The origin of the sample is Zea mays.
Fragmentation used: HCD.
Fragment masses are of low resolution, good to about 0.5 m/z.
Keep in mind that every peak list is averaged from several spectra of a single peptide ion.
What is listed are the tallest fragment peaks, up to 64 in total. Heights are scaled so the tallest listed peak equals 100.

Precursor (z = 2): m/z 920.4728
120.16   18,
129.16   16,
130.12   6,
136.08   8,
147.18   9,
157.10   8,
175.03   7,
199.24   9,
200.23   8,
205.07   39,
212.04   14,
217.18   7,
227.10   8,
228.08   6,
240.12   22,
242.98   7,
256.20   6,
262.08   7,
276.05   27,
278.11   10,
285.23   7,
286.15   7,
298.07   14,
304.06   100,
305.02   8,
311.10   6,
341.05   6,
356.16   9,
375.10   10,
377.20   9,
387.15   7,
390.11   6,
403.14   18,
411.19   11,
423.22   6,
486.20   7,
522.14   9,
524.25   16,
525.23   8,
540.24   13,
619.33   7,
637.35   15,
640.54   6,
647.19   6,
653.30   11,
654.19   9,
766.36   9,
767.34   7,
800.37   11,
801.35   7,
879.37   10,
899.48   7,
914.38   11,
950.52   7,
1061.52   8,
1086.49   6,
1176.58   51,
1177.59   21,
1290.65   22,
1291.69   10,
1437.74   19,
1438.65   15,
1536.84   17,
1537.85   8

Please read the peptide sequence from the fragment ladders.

The neutral mass is 1838.931 Da for the 2+ precursor at m/z 920.4728.

y ions read from the C-terminal end; the starting point is water plus a proton (19.018):
y1 147.18: +128.16 = K/Q
y2 278.11: +130.93 = M
y3 377.20: +99.09 = V
y4 524.25: +147.05 = F
y5 637.35: +113.10 = L/I
y6 766.36: +129.01 = E
y7 879.37: +113.01 = L/I
y8 950.52: +71.15 = A
y10 1176.58: +226.06 = possibly E + P, or L/I + L/I
y11 1290.65: +114.07 = N
y12 1437.74: +147.09 = F
y13 1536.84: +99.10 = V
End of the y ladder to MH+: 303.10 = possibly F + R, or M(+15.99) + R

For the b series, read from the N-terminus and start from a proton (1.007):
b2 205.07: +204.06 = possibly C + T, or F + G, or G + M(+15.99)
b3 304.06: +98.99 = V
b4 403.14: +99.08 = V

Partial sequence: [204.06 Da]VVFN[226.06 Da]ALELFVM(K/Q). Read L as L or I.

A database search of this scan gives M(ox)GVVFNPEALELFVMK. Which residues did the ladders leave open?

M(ox)G accounts for the 204.06 gap (calc. 204.057).
PE accounts for the 226.06 gap (calc. 226.095).
Its calculated mass is 1838.931 Da, and the precursor gives 1838.931.

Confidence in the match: high, 99%
Identified fragments: {"y1-H2O": 129.16, "y1": 147.18, "b2": 205.07, "a3": 276.05, "y2": 278.11, "b3-H2O": 286.15, "b3": 304.06, "a4": 375.10, "y3": 377.20, "b4": 403.14, "y4": 524.25, "y9(2+)": 540.24, "y5-H2O": 619.33, "y5": 637.35, "b6-NH3": 647.19, "y6": 766.36, "y7": 879.37, "y8": 950.52, "y9-H2O": 1061.52, "y10": 1176.58, "y10 iso1": 1177.59, "y11": 1290.65, "y11 iso1": 1291.69, "y12": 1437.74, "y12 iso1": 1438.65, "y13": 1536.84, "y13 iso1": 1537.85}